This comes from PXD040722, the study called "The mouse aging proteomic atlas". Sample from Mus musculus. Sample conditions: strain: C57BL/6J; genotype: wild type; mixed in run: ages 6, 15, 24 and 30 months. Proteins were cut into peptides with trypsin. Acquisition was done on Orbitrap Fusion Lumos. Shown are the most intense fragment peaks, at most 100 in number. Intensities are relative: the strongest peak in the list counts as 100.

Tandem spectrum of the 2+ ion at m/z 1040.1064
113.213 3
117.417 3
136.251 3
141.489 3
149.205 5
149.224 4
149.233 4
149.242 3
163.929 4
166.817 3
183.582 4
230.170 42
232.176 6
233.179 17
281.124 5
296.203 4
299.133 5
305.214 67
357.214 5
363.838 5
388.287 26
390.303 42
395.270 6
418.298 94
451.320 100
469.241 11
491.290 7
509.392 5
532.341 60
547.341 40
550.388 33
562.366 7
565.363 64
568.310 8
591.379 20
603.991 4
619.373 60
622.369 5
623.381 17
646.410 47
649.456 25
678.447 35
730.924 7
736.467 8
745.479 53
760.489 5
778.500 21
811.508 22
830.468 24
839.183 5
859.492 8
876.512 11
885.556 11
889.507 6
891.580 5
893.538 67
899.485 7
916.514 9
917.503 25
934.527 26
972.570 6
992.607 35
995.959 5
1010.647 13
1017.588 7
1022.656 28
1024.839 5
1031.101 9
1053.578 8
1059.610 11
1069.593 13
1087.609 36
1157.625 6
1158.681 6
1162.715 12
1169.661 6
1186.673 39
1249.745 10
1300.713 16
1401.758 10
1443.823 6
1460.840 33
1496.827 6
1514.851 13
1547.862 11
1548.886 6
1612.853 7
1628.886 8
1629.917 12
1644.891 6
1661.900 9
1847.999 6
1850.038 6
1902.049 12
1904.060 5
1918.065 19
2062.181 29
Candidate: [+304.2071]-INSPNSK[+42.0106]VNTLNK[+304.2071]
Chance of being right: 0.90
Modified residues: a TMTpro tag on the N-terminus, acetylation on K7 and a TMTpro tag on K13
Molecular formula: C78[13C]14H157N21[15N]4O28
Monoisotopic mass: 2078.1981 Da
Share of listed intensity explained: 59%
Bonds covered: 11 of 12
From protein: Trifunctional enzyme subunit alpha, mitochondrial (Hadha, Q8BMS1)
Residues: 54-66
Protein's organism: Mus musculus
Measured neutral mass: 2078.198 Da
Order taken from the database: P4-N5
Peaks accounted for:
mz,ion
281.124,internal-NSP-H2O
299.133,internal-NSP
305.214,cleaved tag
357.214,internal-SK[+42.0106]V
390.303,a1
418.298,b1
451.320,y1
469.241,internal-PNSK[+42.0106]
532.341,b2
565.363,y2
568.310,internal-PNSK[+42.0106]V
591.379,a3
619.373,b3
678.447,y3
730.924,y10 2+
830.468,b5
876.512,y5-NH3
889.507,a6
893.538,y5
899.485,b6-H2O
917.503,b6
992.607,y6
1031.101,prec-H2O 2+
1059.610,a7
1069.593,b7-H2O
1087.609,b7
1158.681,a8
1162.715,y7
1186.673,b8
1249.745,y8
1300.713,b9
1401.758,b10
1443.823,y10-NH3
1460.840,y10
1496.827,b11-H2O
1514.851,b11
1547.862,y11
1628.886,b12
1644.891,y12-NH3
1661.900,y12